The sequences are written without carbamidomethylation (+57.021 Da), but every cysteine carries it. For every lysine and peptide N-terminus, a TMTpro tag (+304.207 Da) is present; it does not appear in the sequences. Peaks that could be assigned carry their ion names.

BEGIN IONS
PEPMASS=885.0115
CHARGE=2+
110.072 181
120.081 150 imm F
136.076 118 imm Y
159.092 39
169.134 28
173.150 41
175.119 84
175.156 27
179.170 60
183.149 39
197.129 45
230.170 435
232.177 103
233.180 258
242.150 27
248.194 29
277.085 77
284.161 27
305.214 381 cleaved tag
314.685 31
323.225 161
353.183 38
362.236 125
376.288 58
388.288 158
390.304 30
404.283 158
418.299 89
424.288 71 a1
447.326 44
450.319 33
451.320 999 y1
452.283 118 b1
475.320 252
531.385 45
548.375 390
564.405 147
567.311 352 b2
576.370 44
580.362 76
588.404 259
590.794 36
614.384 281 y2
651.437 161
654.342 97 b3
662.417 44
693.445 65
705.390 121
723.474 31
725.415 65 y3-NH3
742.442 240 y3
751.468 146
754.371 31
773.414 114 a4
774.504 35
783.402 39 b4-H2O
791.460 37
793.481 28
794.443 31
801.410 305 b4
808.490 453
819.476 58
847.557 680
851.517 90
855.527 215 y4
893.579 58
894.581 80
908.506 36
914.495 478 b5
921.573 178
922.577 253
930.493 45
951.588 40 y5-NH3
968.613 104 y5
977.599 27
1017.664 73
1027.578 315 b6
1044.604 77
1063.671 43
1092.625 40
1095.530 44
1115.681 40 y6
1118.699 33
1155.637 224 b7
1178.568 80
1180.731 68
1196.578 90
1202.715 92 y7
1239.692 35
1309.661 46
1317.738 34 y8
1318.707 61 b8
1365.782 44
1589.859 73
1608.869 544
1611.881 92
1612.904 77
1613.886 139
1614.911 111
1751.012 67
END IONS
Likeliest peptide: FDSFLLQYK [45%] or FDSFIIQYK [45%] or FDSFLIQYK [5%]
The sequence fits with Ile and with Leu.
Neutral mass: 1768.008 Da

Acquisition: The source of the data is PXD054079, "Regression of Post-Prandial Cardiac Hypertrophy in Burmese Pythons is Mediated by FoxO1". Taxonomy: Python bivittatus. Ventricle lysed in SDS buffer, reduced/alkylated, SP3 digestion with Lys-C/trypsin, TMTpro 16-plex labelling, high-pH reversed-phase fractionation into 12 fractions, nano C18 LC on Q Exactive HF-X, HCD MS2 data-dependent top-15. Experimental condition: material: heart ventricle tissue; mixed: pooled feeding timepoints (TMT multiplex). The digest was prepared with trypsin. Tandem mass spectra were obtained on Q Exactive HF-X. The software merged each recognised isotope cluster into one peak at charge 1.